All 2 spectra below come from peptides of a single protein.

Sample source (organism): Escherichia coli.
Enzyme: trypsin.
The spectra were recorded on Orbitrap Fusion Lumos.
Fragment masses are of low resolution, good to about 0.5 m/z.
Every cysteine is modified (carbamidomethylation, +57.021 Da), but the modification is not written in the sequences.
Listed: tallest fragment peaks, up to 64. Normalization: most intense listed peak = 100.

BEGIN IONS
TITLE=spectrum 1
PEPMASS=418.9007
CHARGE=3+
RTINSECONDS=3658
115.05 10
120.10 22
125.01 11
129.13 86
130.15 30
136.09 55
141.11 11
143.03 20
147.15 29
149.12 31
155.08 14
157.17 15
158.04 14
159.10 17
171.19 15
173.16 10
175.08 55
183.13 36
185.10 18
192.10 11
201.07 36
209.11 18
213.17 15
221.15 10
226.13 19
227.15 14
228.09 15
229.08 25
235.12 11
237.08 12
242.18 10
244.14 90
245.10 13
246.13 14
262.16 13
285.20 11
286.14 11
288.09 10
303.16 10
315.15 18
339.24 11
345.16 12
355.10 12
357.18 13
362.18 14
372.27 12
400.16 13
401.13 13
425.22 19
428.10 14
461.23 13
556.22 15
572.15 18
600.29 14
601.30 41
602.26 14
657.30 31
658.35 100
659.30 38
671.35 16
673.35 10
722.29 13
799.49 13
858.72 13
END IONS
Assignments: 129.13 y1-H2O, 147.15 y1, 226.13 y2-H2O, 228.09 b2-H2O, 244.14 y2, 246.13 b2, 315.15 y3 or a3, 400.16 y8 2+, 600.29 y6, 671.35 y7, 799.49 y8
Proposed sequence: MNPLKAGDIAPK (99%)

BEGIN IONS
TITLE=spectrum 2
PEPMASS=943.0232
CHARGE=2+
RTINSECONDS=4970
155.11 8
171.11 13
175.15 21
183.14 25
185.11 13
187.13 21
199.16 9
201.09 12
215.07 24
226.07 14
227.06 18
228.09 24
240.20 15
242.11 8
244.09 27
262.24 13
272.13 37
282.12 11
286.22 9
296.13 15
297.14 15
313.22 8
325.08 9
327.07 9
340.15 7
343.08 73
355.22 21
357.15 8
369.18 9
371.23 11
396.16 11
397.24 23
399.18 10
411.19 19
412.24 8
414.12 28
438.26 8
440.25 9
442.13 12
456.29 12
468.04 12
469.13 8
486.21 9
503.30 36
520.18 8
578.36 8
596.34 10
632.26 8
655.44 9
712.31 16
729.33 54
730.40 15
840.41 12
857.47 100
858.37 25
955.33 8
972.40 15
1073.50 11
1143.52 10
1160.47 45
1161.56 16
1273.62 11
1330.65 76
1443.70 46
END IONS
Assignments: 175.15 y1, 228.09 b3, 244.09 y2-H2O, 325.08 b4-H2O, 343.08 b4, 357.15 y3-H2O, 414.12 a5, 442.13 b5, 486.21 y4-NH3, 503.30 y4, 632.26 y5, 712.31 y6-NH3, 729.33 y6, 730.40 y6 isotope, 840.41 y7-NH3, 857.47 y7, 858.37 y7 isotope, 955.33 y8-NH3, 972.40 y8, 1073.50 y9, 1143.52 y10-NH3, 1160.47 y10, 1161.56 y10 isotope, 1273.62 y11, 1330.65 y12, 1443.70 y13
Proposed sequence: AGVDVLGISTDKPEKLSR (98%)

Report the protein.
Putative peroxiredoxin bcp (bcp, P0AE54).

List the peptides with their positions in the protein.
MNPLKAGDIAPK (1-12), AGVDVLGISTDKPEKLSR (63-80).

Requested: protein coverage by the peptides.
30 out of 156 residues (19%).